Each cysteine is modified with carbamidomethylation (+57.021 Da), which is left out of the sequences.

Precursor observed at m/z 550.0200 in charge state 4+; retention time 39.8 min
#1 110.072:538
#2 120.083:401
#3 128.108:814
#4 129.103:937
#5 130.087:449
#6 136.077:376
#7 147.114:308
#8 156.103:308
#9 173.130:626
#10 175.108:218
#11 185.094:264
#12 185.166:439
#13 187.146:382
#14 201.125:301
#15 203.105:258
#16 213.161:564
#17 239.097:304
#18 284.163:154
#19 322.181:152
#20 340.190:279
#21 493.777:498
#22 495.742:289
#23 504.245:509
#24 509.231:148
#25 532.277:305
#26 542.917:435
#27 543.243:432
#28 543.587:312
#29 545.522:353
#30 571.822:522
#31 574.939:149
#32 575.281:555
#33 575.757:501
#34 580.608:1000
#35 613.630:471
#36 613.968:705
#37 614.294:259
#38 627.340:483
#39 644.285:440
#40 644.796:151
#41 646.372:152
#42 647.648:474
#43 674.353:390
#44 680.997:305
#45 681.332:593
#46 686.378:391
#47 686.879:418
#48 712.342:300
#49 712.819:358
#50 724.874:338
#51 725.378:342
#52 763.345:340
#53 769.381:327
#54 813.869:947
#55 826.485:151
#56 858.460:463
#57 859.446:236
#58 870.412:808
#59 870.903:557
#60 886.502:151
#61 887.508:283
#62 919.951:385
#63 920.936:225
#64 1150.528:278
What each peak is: 110.072 imm(H); 129.103 a1; 130.087 y1-NH3; 147.114 y1; 504.245 y5; 509.231 y13(3+); 542.917 y14(3+); 545.522 parent-H2O(4+); 575.281 y6; 575.757 y10(2+); 580.608 y15(3+); 613.630 y16(3+); 613.968 y16(3+) M+1; 644.285 y11(2+); 680.997 y18(3+); 681.332 y18(3+) M+1; 712.342 y7; 712.819 y12(2+); 763.345 y13(2+); 813.869 y14(2+); 870.412 y15(2+); 919.951 y16(2+); 1150.528 y10
Sequence: (+43.01)-LTTVLTTHHHWDHAGGNEK - 99%
Modified residues: carbamylation on the N-terminus
Theoretical neutral mass: 2196.0461 Da
Source protein: Hydroxyacylglutathione hydrolase, mitochondrial (HAGH, Q16775)
Residues: 95-113
Organism: Homo sapiens
Observed mass: 2196.051 Da
Residues the ladder does not order: H10-D12, G15-E18

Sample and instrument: Species sampled: Homo sapiens. Digested with trypsin. MS/MS fragmentation: HCD.